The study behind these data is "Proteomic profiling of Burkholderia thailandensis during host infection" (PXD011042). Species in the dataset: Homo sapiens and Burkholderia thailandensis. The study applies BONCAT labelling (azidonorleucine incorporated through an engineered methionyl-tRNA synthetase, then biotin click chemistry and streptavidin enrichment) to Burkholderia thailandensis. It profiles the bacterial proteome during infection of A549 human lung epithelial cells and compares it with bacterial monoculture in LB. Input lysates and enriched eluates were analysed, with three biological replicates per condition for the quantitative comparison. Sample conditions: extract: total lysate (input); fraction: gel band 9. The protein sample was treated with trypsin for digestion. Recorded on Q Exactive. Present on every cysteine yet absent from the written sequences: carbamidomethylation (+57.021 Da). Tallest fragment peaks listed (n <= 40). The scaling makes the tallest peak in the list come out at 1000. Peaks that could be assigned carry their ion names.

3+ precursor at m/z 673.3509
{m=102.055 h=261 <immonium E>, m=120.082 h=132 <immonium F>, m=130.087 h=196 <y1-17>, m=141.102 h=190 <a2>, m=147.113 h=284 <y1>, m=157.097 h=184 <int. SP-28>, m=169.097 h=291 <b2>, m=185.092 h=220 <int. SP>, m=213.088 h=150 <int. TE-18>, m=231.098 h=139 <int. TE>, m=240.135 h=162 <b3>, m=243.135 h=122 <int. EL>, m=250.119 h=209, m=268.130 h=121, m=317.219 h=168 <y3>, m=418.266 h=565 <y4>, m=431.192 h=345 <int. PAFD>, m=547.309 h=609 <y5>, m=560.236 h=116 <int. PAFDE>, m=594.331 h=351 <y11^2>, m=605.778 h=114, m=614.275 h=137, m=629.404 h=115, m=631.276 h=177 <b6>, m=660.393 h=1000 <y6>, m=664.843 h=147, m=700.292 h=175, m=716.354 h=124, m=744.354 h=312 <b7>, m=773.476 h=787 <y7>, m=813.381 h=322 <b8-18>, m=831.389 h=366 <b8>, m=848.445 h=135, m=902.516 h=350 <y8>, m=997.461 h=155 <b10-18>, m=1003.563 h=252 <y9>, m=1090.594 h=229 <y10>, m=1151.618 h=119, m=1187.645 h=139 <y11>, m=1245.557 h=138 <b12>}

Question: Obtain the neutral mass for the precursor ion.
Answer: Applying (m/z − 1.00728) × 3 yields 2017.031 Da.

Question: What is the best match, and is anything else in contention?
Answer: APAFDELSPSTELLETGIK
Est. probability: 99%

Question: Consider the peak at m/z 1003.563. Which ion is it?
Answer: The signal at m/z 1003.563 is annotated y9: the last 9 residues (TELLETGIK), charge 1+.